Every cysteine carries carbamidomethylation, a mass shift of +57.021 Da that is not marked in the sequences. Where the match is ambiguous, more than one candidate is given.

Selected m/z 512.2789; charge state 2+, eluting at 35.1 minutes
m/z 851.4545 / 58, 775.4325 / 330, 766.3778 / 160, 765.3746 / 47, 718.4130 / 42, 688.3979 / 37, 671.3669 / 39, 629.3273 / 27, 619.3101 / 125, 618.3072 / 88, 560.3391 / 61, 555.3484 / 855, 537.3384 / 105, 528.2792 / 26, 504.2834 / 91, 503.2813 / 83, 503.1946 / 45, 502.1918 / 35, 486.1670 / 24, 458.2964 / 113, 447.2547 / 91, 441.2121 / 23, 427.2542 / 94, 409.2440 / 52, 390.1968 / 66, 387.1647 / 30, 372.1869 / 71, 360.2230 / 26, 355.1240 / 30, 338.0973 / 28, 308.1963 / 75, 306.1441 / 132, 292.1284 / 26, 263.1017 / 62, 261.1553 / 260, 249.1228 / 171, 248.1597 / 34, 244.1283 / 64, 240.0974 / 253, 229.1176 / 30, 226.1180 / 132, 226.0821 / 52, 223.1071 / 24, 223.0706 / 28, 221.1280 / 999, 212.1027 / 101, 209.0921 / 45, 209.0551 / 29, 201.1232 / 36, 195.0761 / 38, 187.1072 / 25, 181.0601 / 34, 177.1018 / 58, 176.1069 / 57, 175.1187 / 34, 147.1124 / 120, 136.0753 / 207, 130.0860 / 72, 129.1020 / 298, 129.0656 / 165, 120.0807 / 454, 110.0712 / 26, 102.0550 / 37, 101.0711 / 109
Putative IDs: {"TFGYPPLTK": "99%"}
PTMs: none | Formula: C50H74N10O13 | Monoisotopic mass: 1022.5437 Da | Precursor error: -0.4 ppm | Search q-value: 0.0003 | Source protein: Kynurenine--oxoglutarate transaminase 1 (KYAT1, Q16773) | Protein positions: 66-74 | Measured neutral mass: 1022.543 Da | Residues whose order the peaks leave open: T1-F2, P6-L7
Assignments:
m/z 851.4545 / 58 = ?, 775.4325 / 330 = y7+, 766.3778 / 160 = ?, 765.3746 / 47 = ?, 718.4130 / 42 = y6+, 688.3979 / 37 = ?, 671.3669 / 39 = ?, 629.3273 / 27 = ?, 619.3101 / 125 = ?, 618.3072 / 88 = ?, 560.3391 / 61 = ?, 555.3484 / 855 = y5+, 537.3384 / 105 = y5-H2O+, 528.2792 / 26 = ?, 504.2834 / 91 = ?, 503.2813 / 83 = ?, 503.1946 / 45 = ?, 502.1918 / 35 = ?, 486.1670 / 24 = ?, 458.2964 / 113 = y4+, 447.2547 / 91 = ?, 441.2121 / 23 = ?, 427.2542 / 94 = ?, 409.2440 / 52 = internal PPLT, 390.1968 / 66 = ?, 387.1647 / 30 = ?, 372.1869 / 71 = ?, 360.2230 / 26 = ?, 355.1240 / 30 = ?, 338.0973 / 28 = ?, 308.1963 / 75 = internal PPL, 306.1441 / 132 = b3+, 292.1284 / 26 = ?, 263.1017 / 62 = ?, 261.1553 / 260 = ?, 249.1228 / 171 = b2+, 248.1597 / 34 = y2+, 244.1283 / 64 = ?, 240.0974 / 253 = ?, 229.1176 / 30 = ?, 226.1180 / 132 = ?, 226.0821 / 52 = ?, 223.1071 / 24 = ?, 223.0706 / 28 = ?, 221.1280 / 999 = a2+, 212.1027 / 101 = ?, 209.0921 / 45 = ?, 209.0551 / 29 = ?, 201.1232 / 36 = ?, 195.0761 / 38 = ?, 187.1072 / 25 = ?, 181.0601 / 34 = ?, 177.1018 / 58 = ?, 176.1069 / 57 = ?, 175.1187 / 34 = ?, 147.1124 / 120 = y1+, 136.0753 / 207 = imm Y, 130.0860 / 72 = y1-NH3+, 129.1020 / 298 = y1-H2O+, 129.0656 / 165 = ?, 120.0807 / 454 = imm F, 110.0712 / 26 = ?, 102.0550 / 37 = ?, 101.0711 / 109 = ?

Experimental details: Species sampled: Homo sapiens. Recorded for this sample: material: right atrium biopsy; clinical group: mitral valve regurgitation; fraction: 12. The protease here was trypsin. Instrument = Q Exactive; fragmentation = HCD.